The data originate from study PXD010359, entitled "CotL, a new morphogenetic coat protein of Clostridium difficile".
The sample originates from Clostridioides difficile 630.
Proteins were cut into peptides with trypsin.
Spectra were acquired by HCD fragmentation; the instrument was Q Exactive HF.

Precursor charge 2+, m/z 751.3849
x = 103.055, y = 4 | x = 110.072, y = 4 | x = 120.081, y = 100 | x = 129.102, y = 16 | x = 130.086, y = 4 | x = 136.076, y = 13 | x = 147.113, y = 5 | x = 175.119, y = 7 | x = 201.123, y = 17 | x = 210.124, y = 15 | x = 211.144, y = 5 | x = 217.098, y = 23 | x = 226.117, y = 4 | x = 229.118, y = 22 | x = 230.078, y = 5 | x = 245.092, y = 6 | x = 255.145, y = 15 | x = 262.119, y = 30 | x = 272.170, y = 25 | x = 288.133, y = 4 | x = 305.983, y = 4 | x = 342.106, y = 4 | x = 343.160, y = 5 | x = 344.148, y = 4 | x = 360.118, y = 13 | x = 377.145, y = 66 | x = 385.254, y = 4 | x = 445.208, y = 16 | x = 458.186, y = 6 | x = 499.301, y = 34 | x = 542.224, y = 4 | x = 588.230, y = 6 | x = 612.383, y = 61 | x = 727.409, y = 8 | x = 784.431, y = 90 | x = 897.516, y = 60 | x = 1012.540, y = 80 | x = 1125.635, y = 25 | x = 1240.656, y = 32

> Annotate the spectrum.
y1+ +R 175.119, y2+ +P 272.170, y3+ +L 385.254, y5+ +GG 499.301, y6+ +I 612.383, y7+ +D 727.409, y8+ +G 784.431, y9+ +L 897.516, y10+ +D 1012.540, y11+ +L 1125.635, y12+ +D 1240.656, b2+ +FN 262.119, b3+ +D 377.145, y2-NH3+ 255.145, b2-NH3+ 245.092, b3-NH3+ 360.118, b5-NH3+ 588.230, DL-CO internal 201.123, LP internal 211.144, DL internal 229.118, ND internal 230.078, NDL internal 343.160, DLD internal 344.148, NDLD internal 458.186, immonium F 120.081

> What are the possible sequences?
FNDLDLGDIGGLPR
Certainty: 99%
Next best: none close

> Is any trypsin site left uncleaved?
Count: 0.

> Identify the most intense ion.
The peak at m/z 120.081 is the ion immonium F, which here means the immonium ion of phenylalanine.

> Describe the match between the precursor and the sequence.
With a calculated m/z of 751.3859, the error comes to -1.3 ppm.